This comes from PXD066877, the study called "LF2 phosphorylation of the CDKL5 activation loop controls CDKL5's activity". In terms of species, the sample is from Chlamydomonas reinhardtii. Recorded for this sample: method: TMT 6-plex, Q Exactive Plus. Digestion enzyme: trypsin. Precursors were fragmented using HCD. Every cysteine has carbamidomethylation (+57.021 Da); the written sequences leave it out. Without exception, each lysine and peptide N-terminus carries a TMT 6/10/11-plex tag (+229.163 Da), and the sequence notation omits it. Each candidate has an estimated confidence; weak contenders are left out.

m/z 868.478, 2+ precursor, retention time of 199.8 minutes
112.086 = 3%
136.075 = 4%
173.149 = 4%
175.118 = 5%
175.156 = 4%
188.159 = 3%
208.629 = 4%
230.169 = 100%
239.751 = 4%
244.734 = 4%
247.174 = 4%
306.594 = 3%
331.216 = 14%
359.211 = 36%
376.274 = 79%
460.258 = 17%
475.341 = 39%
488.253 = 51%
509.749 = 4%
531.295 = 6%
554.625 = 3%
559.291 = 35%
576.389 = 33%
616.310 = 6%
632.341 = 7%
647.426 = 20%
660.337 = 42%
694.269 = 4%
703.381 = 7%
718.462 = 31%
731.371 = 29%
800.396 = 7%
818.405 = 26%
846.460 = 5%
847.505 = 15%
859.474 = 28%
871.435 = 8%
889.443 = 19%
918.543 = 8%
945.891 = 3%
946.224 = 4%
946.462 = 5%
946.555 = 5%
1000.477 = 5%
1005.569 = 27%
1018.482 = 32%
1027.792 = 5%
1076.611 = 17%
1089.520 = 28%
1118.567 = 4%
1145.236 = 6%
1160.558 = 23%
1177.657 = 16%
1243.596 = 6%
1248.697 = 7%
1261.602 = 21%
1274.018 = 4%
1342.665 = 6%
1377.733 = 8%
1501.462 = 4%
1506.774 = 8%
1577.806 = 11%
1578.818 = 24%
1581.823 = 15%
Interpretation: EEATASAEAATVK
Conf.: very high, 99%
Modified residues: only the fixed ones; Elemental formula: C68[13C]8H128N16[15N]2O27; Monoisotopic mass: 1734.9405 Da; Intensity explained: 84%; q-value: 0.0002; Order taken from the database: none
Explained peaks:
230.17 → tag ion
331.22 → a1
359.21 → b1
376.27 → y1
460.26 → a2
475.34 → y2
488.25 → b2
531.30 → a3
559.29 → b3
576.39 → y3
632.34 → a4
647.43 → y4
660.34 → b4
703.38 → a5
718.46 → y5
731.37 → b5
800.40 → b6-18
818.41 → b6
847.51 → y6
859.47 → parent-18^2
871.44 → b7-18
889.44 → b7
918.54 → y7
1000.48 → b8-18
1005.57 → y8
1018.48 → b8
1076.61 → y9
1089.52 → b9
1160.56 → b10
1177.66 → y10
1243.60 → b11-18
1248.70 → y11
1261.60 → b11
1342.67 → b12-18
1377.73 → y12